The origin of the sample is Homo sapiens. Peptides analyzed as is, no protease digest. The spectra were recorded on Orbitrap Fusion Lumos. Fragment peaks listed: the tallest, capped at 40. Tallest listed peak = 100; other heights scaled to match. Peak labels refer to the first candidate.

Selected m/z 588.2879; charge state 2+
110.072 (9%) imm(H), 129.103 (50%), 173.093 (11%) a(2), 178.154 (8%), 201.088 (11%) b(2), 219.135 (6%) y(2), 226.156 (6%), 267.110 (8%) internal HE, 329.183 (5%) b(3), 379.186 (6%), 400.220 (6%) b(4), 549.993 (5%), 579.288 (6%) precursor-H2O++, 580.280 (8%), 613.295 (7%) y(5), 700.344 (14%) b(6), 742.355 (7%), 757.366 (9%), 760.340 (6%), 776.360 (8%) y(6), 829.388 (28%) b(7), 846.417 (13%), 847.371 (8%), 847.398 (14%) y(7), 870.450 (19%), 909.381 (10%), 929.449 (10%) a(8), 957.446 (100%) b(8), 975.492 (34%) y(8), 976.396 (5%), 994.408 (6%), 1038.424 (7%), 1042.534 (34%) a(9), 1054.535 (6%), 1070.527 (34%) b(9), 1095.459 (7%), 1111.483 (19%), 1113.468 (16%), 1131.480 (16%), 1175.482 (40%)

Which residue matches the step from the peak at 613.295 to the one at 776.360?
The gap comes to 163.065. The residue that fits is tyrosine (Y), residue mass 163.063.

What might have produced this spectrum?
AEKAYHEQLS
How sure: 99%

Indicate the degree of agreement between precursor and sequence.
The mass error is -0.5 ppm, as the calculated m/z is 588.2882.

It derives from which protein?
Tubulin alpha-1A chain (TUBA1A, Q71U36), residues 278 to 287; number of other genes with the same peptide: 5.

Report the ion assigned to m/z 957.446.
It is b(8) at m/z 957.446: the first 8 residues (AEKAYHEQ), charge 1+.

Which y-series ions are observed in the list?
y2, y5, y6, y7 and y8.